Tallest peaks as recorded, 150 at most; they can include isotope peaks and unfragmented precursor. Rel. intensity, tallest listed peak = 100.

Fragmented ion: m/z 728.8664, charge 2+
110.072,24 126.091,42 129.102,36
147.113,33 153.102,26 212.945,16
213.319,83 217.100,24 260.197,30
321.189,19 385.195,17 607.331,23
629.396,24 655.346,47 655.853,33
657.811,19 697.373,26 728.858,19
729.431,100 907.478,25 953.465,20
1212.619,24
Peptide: M[+15.9949]PPAHYDAK[+42.0106]QLK - 0.99
Mods: oxidation on M1 and acetylation on K9
Calculated mass: 1455.7180 Da
Cleavages seen: 6 of 11
Termini: one end was not made by the enzyme
Fragment ions: y1 at 147.113, y2 at 260.197, y5 at 629.396, y7 at 907.478, y10 at 1212.619, y11^2 at 655.346, y1-H2O at 129.102, a2 at 217.100, prec^2 at 728.858, imm. H at 110.072, imm. K(ac)-NH3 at 126.091, y11^2 isotope at 655.853

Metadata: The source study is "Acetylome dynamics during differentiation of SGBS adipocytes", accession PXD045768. The analysed material came from Homo sapiens. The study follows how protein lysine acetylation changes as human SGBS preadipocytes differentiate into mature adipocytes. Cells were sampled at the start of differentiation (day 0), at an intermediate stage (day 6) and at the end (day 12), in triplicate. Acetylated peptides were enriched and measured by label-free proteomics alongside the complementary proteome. Recorded for this sample: strain: SGBS; material: differentiating adipocytes (cells); treatment: adipogenic differentiation; extract: acetyl-lysine immunoaffinity enriched peptides. enzyme=trypsin. The instrument in this experiment was Q Exactive HF.